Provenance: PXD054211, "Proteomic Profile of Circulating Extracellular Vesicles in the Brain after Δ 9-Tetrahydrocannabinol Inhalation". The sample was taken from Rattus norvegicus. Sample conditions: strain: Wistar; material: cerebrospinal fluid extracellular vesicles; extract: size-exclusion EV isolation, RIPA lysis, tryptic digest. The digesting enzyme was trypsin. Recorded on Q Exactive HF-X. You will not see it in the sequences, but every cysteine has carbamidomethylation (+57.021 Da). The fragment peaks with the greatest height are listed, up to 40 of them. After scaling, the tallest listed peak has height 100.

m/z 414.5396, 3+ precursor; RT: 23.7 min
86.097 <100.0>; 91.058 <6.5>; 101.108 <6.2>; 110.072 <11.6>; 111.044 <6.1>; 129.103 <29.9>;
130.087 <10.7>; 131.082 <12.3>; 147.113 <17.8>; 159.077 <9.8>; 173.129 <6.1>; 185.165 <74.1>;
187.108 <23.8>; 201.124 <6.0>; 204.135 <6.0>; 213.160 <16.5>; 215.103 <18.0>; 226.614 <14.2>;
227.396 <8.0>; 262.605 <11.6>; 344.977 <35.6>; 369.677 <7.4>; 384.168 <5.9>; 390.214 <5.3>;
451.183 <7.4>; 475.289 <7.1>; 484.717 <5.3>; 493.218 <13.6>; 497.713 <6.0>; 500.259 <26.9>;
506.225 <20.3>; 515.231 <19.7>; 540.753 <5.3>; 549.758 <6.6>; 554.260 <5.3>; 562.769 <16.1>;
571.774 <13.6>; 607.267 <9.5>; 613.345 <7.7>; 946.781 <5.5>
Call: VLSADDKTNIK with a calcium ion in place of two protons (+37.947 Da) (unlocalised), about even, 40%
Identified fragments: 86.097 (immonium L/I); 101.108 (immonium K); 129.103 (y1-H2O); 130.087 (y1-NH3); 131.082 (int SA-CO); 147.113 (y1); 159.077 (int SA); 173.129 (int LS-CO); 185.165 (a2); 201.124 (int LS); 213.160 (b2); 384.168 (b7²⁺); 475.289 (y4); 506.225 (y9-H2O²⁺); 515.231 (y9²⁺); 562.769 (y10-H2O²⁺); 571.774 (y10²⁺)